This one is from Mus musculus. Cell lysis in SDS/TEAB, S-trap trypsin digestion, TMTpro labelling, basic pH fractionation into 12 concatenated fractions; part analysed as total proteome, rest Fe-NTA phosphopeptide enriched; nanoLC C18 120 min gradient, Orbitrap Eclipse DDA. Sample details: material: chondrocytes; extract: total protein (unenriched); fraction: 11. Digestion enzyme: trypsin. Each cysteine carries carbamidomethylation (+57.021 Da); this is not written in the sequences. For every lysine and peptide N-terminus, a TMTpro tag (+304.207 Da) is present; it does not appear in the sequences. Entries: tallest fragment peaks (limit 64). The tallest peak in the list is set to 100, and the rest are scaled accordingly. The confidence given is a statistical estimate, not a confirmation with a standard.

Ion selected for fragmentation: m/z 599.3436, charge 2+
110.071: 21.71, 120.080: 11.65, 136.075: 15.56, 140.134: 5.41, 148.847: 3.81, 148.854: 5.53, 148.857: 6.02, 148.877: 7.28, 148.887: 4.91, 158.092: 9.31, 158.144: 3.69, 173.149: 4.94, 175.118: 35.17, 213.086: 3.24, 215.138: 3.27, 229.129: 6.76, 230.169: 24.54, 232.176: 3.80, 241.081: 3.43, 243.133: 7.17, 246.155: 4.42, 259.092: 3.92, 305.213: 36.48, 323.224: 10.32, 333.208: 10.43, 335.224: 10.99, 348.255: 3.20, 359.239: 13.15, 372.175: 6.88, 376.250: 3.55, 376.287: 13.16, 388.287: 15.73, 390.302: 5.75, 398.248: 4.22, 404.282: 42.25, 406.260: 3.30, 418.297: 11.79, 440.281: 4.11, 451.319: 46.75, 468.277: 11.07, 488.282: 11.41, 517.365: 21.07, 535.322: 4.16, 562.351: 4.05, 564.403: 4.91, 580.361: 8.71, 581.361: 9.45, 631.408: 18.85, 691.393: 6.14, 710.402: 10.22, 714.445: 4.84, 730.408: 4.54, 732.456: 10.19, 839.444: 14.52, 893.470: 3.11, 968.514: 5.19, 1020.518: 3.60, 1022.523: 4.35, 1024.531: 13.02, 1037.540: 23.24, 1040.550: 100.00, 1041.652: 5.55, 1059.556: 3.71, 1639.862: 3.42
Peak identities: Y immonium (136.075) | y1-17 (158.092) | y1 (175.118) | y2-17 (229.129) | y2 (246.155) | intact tag (305.213) | y3 (359.239) | int IEE (372.175) | a1 (440.281) | b1 (468.277) | y4 (488.282) | b2 (581.361) | b3 (710.402) | y6 (730.408) | b4 (839.444)
Proposed sequence: YIEELAR
Confidence: very high
Modifications: only the fixed ones | Chemical formula: C48[13C]7H89N11[15N]2O16 | Error: +0.1 ppm | Intensity explained: 26% | Cleavages seen: 6 of 6 | Observed mass: 1196.673 Da